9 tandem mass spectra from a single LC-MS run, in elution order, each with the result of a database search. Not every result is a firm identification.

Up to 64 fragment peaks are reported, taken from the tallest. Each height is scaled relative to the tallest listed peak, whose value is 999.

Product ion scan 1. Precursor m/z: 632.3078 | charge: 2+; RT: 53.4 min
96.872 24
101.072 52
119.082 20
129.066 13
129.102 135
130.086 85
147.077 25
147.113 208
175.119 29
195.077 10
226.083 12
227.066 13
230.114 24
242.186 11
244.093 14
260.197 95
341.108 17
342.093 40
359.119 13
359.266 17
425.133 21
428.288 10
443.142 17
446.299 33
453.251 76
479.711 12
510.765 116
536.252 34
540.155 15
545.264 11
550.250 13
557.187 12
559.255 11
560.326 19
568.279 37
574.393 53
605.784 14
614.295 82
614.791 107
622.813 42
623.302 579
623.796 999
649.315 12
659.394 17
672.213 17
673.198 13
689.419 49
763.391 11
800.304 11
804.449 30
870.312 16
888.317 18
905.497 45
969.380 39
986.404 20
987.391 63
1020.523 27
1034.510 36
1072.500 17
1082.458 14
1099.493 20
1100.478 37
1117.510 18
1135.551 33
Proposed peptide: QN(deam)DTDDKSVIK
Confidence: confident
Alternative assignments: nothing close
Calculated mass: 1262.5990 Da
Peaks accounted for:
prec-NH3^2 623.796
prec-H2O^2 623.302
y1 147.113
y1-H2O 129.102
y9^2 510.765
y2 260.197
y1-NH3 130.086
y8^2 453.251
b9-NH3 987.391
y5 574.393
a1 101.072
y6 689.419
y8 905.497
b3-NH3 342.093
y10^2 568.279
b10-NH3 1100.478
y4 446.299
y10 1135.551
y7 804.449
y9 1020.523
b10-H2O 1099.493
b9-H2O 986.404
b8-NH3 888.317
b10 1117.510
b6-H2O 672.213
b3-H2O 341.108
b4-NH3 443.142
y3 359.266
b2 244.093
b2-NH3 227.066
b10-H2O^2 550.250
b3 359.119
b6-NH3 673.198
b2-H2O 226.083
b5-H2O 557.187
y2-H2O 242.186
b7-H2O 800.304
b10^2 559.255
y4-H2O 428.288

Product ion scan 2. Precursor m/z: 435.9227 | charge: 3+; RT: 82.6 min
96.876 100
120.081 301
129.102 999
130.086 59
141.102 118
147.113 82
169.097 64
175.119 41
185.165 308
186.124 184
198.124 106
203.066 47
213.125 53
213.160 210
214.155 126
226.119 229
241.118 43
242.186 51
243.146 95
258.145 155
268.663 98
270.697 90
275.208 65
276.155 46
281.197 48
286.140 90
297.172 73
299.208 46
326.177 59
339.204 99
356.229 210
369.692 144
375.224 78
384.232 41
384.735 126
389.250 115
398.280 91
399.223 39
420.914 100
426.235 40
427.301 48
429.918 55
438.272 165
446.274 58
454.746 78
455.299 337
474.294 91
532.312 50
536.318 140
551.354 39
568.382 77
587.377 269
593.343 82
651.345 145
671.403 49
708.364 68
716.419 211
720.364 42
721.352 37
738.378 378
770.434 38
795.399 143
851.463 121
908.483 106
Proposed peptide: unassigned

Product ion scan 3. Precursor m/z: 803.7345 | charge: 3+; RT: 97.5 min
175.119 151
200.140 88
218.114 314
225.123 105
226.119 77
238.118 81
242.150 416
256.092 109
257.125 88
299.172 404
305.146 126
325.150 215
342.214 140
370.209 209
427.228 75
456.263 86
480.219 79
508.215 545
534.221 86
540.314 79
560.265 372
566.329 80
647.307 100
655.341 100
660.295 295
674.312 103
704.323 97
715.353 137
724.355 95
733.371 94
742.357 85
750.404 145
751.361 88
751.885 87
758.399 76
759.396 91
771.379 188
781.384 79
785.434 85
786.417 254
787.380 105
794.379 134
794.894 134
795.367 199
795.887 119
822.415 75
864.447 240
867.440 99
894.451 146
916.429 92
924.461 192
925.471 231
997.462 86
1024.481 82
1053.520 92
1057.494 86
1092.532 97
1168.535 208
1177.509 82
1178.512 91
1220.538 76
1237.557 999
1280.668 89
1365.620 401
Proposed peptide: GSEHPH(ox)AAQKPQPLQLNPSASAQ
Confidence: doubtful
Alternative assignments: GSEH(ox)PHAAQKPQPLQLNPSASAQ - doubtful; GSEHPHAAQKP(ox)QPLQLNPSASAQ - doubtful; GSEHPHAAQKPQP(ox)LQLNPSASAQ - doubtful
The doubt is over which residue is modified.
Peaks accounted for for the first candidate:
b5 508.215
y6 560.265
y2 218.114
b17^2 925.471
y3 305.146
b3-H2O 256.092
y7 674.312
a5 480.219

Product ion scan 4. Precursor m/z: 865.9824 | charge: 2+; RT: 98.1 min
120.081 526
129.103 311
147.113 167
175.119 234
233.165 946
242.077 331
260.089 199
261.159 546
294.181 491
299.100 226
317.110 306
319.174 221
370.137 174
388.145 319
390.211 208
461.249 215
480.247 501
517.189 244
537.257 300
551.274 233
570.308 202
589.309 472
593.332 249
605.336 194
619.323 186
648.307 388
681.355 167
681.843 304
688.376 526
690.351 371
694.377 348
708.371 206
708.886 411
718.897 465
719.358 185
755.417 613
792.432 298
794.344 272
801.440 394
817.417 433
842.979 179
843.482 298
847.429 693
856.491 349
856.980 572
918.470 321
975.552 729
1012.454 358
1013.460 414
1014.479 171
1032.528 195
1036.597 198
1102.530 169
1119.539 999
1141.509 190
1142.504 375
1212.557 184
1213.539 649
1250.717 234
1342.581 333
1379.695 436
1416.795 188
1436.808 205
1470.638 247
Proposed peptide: KGQAGQK(cm)PALTIGEFK
Confidence: tentative
Alternative assignments: nothing close
Peaks accounted for:
y9 975.552
prec-H2O^2 856.980
imm. F 120.081
y4 480.247
y2 294.181
y6 694.377
y1-H2O 129.103
y5 593.332
y1 147.113

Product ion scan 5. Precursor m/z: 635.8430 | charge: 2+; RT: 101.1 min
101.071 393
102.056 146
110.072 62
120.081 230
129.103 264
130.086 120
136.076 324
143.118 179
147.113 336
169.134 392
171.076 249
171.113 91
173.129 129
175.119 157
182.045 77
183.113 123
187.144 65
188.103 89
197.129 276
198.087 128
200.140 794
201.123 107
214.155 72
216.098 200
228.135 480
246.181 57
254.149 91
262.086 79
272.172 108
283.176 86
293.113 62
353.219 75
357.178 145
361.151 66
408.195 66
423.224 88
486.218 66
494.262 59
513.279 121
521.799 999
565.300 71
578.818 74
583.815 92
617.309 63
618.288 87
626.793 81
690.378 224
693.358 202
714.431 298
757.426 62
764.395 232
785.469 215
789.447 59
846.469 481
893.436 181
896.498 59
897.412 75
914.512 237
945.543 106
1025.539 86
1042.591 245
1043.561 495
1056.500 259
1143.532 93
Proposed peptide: NLEEAPK(cam)WVK
Confidence: leaning
Alternative assignments: nothing close
Peaks accounted for:
a2 200.140
y8 1043.561
b2 228.135
y1 147.113
y5 714.431
y1-H2O 129.103
y7 914.512
y6 785.469
imm. E 102.056
b3 357.178
y8-H2O^2 513.279
y1-NH3 130.086
y8-H2O 1025.539
y9^2 578.818
b4 486.218
y7-H2O 896.498
y2 246.181

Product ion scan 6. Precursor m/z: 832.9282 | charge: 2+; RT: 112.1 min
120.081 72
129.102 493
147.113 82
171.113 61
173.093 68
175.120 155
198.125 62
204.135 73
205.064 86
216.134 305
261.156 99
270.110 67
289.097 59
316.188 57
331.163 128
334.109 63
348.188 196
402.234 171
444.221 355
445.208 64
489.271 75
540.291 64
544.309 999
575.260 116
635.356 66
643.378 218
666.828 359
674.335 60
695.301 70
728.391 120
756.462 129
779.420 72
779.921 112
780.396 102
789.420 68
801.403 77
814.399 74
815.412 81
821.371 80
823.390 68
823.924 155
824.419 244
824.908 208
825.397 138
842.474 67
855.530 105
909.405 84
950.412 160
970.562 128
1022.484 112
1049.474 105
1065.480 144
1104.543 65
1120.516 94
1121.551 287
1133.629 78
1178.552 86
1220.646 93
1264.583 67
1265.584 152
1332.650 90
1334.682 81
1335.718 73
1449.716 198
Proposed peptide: SKN(deam)NSYDVIVPVSGGK
Confidence: fairly confident
Alternative assignments: nothing close
Calculated mass: 1663.8417 Da
Peaks accounted for:
y6 544.309
y1-H2O 129.102
b2 216.134
b10 1121.551
prec-NH3^2 824.419
y7 643.378
y14 1449.716
y4 348.188
prec-H2O^2 823.924
y8 756.462
y10 970.562
b3 331.163
b9 1022.484
y9 855.530
y15-H2O^2 780.396
y3 261.156
y12 1220.646
b8 909.405
y1 147.113
y13 1334.682
y11 1133.629
y2 204.135
b6 695.301
y15^2 789.420
b4 445.208
b2-H2O 198.125

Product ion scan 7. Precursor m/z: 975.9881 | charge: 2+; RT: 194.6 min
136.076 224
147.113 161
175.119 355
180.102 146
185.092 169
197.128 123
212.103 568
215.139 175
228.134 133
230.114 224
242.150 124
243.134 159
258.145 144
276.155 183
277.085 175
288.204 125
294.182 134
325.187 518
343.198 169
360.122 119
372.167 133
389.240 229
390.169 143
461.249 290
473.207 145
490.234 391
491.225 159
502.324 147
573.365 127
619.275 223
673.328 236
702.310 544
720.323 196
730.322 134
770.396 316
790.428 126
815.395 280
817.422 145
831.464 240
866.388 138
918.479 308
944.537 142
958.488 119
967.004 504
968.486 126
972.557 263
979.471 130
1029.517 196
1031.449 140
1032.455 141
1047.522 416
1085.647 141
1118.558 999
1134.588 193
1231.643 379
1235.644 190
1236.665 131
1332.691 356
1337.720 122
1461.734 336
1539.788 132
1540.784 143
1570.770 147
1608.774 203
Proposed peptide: (cam)-ATLM(ox)ETIAETDEALIEK
Confidence: leaning
Alternative assignments: nothing close
Peaks accounted for:
y10 1118.558
b2-H2O 212.103
b6-H2O 702.310
b3-H2O 325.187
y9 1047.522
b4 490.234
y11 1231.643
y12 1332.691
y13 1461.734
y8 918.479
b7-H2O 815.395
y3 389.240
b2 230.114
b5 619.275
y14 1608.774
b6 720.323
y9-H2O 1029.517
y2 276.155
int M(ox)E 277.085
int TL 215.139
b3 343.198
y1 147.113
int IE 243.134
y4 502.324
y2-H2O 258.145
int LM(ox)E 390.169
y5 573.365
int TL-H2O 197.128

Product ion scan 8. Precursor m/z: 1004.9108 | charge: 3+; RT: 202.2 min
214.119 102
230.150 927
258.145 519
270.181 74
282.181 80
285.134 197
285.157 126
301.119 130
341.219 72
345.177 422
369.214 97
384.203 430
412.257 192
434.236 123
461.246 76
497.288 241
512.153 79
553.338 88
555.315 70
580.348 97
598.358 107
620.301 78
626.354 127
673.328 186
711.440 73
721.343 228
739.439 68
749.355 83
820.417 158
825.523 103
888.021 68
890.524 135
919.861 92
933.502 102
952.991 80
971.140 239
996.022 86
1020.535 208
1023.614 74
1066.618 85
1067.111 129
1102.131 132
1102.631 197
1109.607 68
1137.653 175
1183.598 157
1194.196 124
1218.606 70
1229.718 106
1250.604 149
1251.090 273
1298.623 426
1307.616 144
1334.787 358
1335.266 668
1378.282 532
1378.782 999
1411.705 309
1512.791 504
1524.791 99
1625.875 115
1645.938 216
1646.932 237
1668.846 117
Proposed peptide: no reliable match

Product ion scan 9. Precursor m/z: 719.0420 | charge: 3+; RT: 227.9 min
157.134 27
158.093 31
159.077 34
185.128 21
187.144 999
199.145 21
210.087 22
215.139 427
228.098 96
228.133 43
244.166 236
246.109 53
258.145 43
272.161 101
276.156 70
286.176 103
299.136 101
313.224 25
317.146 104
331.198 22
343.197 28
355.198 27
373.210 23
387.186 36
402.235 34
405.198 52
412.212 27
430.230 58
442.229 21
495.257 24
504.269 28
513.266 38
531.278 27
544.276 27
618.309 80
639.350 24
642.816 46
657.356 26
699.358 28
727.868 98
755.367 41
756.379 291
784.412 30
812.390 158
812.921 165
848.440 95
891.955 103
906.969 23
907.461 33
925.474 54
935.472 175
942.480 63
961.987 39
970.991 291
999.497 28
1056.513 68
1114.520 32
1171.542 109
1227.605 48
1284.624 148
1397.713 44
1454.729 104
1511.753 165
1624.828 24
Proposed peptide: TLASSAIGGILDMIH(cam)NVEEK
Confidence: leaning
Alternative assignments: nothing close
Peaks accounted for:
a2 187.144
b2 215.139
y13^2 756.379
y18^2 970.991
y17^2 935.472
y13 1511.753
y14^2 812.921
y6 812.390
y10 1284.624
y9 1171.542
y12 1454.729
int ASSA 317.146
y16^2 891.955
b3 286.176
int LAS 272.161
y12^2 727.868
int ASS-H2O 228.098
y15^2 848.440
y5 618.309
y2 276.156
y8 1056.513
y7 925.474
int ASS 246.109
y3 405.198
y10^2 642.816
y11 1397.713
int IGG 228.133
y2-H2O 258.145
y18-H2O^2 961.987
b6-H2O 513.266
y3-H2O 387.186
int AS 159.077
y7-H2O 907.461
y4 504.269
y11^2 699.358
b6 531.278
b4-H2O 355.198
int LA-CO 157.134
y14 1624.828
b4 373.210
int LA 185.128
b5-H2O 442.229

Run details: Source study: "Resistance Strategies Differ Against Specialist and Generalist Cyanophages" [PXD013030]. Sample details: organism: Synechococcus; treatment: cyanophage infection. Cleavage enzyme: trypsin. Fragment spectra were generated by HCD and measured on Q Exactive.